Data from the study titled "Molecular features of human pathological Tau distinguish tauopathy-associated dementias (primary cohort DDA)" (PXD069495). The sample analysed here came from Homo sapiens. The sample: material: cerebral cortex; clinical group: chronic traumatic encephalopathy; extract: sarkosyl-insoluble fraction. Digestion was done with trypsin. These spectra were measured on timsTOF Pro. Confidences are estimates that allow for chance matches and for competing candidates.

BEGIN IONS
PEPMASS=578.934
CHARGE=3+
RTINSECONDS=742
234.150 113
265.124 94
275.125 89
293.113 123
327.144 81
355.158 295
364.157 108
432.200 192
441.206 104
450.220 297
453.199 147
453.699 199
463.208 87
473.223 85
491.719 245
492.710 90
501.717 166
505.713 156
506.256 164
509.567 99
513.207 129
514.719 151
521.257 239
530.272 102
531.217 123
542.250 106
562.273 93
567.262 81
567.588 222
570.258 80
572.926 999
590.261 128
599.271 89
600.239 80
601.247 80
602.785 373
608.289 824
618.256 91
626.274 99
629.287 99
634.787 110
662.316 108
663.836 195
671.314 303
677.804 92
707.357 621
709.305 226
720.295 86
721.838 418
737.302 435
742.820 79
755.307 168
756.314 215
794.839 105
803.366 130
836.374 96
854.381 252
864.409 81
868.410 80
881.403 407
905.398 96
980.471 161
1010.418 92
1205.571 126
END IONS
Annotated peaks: 450.220 y4, 521.257 y5, 608.289 y6, 707.357 y7, 881.403 y8, 441.206 y8²⁺, 980.471 y9, 602.785 y11²⁺, 671.314 y12²⁺, 721.838 y13²⁺, 803.366 y14²⁺, 293.113 b2, 531.217 b4, 618.256 b5, 755.307 b6, 854.381 b7, 514.719 b8²⁺, 794.839 b14²⁺, 432.200 y8-H2O²⁺, 662.316 y12-H2O²⁺, 513.207 b4-H2O, 600.239 b5-H2O, 737.302 b6-H2O, 836.374 b7-H2O, 1010.418 b8-H2O, 505.713 b8-H2O²⁺, 590.261 a5, 572.926 parent-H2O³⁺, 463.208 int. THSH
Peptide: EYTHSHVC[Propionamide]VSASESK (confidence 0.99)
Molecular formula: C72H111N21O27S | Protein's organism: Homo sapiens | Neutral mass: 1733.780 Da | Stretches of unproven order: S12-S14